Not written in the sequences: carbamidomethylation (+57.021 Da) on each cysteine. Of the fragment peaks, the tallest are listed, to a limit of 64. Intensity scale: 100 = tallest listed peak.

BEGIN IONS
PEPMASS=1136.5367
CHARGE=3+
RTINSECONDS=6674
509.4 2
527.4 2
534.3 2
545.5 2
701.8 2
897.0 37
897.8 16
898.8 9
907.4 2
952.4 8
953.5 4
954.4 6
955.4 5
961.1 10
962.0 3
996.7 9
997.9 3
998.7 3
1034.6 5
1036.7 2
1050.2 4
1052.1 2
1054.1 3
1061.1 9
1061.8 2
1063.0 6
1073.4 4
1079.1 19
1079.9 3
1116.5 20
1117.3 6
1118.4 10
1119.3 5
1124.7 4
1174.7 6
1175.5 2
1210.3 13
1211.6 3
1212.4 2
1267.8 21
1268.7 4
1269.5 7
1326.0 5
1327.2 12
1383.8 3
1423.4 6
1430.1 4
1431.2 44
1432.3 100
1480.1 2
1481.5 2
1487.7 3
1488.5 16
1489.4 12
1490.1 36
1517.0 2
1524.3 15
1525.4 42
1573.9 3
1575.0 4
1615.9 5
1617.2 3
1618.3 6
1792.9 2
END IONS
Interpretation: SSSAVLKNTVHSNGQYNPTNETSGTRMQDQR (fairly confident, 90%)
Chemical formula: C137H223N47O53S
Theoretical neutral mass: 3406.5920 Da
Mass error: -1.1 ppm
Intensity explained: 29%
Interpreted peaks:
- b6-H2O, 527.4
- b6, 545.5
- b11, 1124.7
- b12, 1211.6
- b12 iso1, 1212.4
- b27++, 1431.2
- y25++, 1432.3
- y26++, 1488.5
- y28++, 1573.9

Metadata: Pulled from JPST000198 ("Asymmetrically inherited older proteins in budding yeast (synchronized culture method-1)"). Source organism: Saccharomyces cerevisiae. Protease used: trypsin. The peptides were measured on LTQ Orbitrap. The fragment scans are low resolution (about ±0.5 m/z).